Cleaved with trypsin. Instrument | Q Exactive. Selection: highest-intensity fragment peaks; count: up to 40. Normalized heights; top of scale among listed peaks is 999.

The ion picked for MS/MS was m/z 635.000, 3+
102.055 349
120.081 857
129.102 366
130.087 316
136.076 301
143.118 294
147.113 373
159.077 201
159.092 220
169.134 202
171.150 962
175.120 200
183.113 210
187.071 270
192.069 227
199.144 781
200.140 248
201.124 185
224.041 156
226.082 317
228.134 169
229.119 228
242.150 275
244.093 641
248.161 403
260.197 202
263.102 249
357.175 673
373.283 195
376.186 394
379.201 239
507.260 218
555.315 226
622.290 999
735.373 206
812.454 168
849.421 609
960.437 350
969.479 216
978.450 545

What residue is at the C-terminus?
Lysine (K).

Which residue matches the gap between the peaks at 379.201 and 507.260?
With a residue mass of 128.059, glutamine (Q) matches the gap of 128.059.

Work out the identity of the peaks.
147.113	y1
248.161	y2
379.201	y3
507.260	y4
622.290	y5
735.373	y6
849.421	y7
978.450	y8
199.144	b2
555.315	b5
812.454	b8
129.102	y1-H2O
130.087	y1-NH3
960.437	y8-H2O
171.150	a2
183.113	int LS-H2O
200.140	int NI-CO
201.124	int LS
228.134	int NI
229.119	int DL
242.150	int LQ
244.093	int QD
357.175	int LQD
102.055	imm E

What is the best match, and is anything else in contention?
VVLQDLSGIENIDQMTK - very high, 99%

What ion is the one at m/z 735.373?
m/z 735.373 is assigned as y6, that is, the last 6 residues (IDQMTK), charge 1+.

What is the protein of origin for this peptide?
ATP phosphoribosyltransferase regulatory subunit (hisZ, O34459), residues 357 to 373.

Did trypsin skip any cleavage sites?
No, none.